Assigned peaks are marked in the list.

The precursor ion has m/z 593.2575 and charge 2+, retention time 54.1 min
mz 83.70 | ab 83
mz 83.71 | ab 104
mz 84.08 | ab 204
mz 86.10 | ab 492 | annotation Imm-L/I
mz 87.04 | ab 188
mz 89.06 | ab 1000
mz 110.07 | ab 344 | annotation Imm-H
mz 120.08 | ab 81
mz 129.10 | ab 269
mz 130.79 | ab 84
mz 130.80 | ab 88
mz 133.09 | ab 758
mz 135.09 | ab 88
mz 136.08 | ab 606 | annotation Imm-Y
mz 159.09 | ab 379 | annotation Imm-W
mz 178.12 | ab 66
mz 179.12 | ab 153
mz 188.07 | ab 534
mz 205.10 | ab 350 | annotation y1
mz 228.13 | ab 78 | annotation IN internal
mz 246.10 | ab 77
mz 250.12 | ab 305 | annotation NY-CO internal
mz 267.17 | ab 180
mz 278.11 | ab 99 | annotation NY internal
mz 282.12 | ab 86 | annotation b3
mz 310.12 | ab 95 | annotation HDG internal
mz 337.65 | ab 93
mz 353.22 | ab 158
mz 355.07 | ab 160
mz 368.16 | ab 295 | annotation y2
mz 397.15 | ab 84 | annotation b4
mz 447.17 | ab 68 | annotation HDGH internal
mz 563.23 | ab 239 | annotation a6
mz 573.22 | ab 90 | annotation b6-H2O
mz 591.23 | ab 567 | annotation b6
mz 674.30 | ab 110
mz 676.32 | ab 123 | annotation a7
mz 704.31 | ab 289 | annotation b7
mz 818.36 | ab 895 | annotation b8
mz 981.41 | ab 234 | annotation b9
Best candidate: GSHDGHINYW [0.99]
Error: +0.4 ppm
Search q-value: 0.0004
Measured neutral mass: 1184.500 Da

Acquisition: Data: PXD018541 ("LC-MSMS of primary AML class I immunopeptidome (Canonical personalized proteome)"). Organism: Homo sapiens. The sample: material: leukemic blasts; clinical group: acute myeloid leukemia; extract: MHC class I peptides. The analysis was done without digesting the sample with a protease. Data acquired on Q Exactive HF.